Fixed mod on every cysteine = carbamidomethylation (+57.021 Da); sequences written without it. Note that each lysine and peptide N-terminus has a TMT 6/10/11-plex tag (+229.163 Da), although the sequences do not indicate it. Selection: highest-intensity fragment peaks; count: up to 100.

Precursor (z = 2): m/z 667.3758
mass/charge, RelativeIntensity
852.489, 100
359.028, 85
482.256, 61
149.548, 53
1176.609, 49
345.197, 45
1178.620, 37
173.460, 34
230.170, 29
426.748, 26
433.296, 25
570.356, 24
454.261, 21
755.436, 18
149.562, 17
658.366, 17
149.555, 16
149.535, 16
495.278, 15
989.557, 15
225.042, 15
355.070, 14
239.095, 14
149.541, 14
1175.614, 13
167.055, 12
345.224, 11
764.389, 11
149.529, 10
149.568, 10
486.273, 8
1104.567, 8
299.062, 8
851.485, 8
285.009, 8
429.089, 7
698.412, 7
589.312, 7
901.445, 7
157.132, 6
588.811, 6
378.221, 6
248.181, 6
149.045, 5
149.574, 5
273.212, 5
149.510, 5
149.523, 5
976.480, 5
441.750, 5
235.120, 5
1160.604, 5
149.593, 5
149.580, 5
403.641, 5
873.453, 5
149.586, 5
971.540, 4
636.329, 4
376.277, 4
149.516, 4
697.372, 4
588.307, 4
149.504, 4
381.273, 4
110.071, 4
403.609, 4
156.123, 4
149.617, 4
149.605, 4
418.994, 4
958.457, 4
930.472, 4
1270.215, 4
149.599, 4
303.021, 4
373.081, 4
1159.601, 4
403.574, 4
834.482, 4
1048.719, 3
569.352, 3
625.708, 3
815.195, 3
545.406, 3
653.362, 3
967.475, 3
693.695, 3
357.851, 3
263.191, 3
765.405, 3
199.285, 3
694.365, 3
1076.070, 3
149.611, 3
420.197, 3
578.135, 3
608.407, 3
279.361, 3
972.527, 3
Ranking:
  DHPGQHGK: 0.99
Explained intensity: 38% | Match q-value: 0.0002 | Neutral mass: 1332.737 Da | Order not fixed by the main ion series: none
Assigned peaks:
110.071 → Imm-H
230.170 → tag ion
345.197 → b1
376.277 → y1
378.221 → y5++
420.197 → HPGQ internal
426.748 → y6++
433.296 → y2
454.261 → a2
482.256 → b2
495.278 → y7++
570.356 → y3
636.329 → b4
658.366 → parent-H2O++
698.412 → y4
755.436 → y5
764.389 → b5
852.489 → y6
873.453 → a6
901.445 → b6
972.527 → y7-NH3

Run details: The sample derives from Homo sapiens. Sample conditions: material: sperm from semen; clinical group: normal. Proteins were cut into peptides with trypsin. Fragmentation: HCD; instrument: Orbitrap Fusion.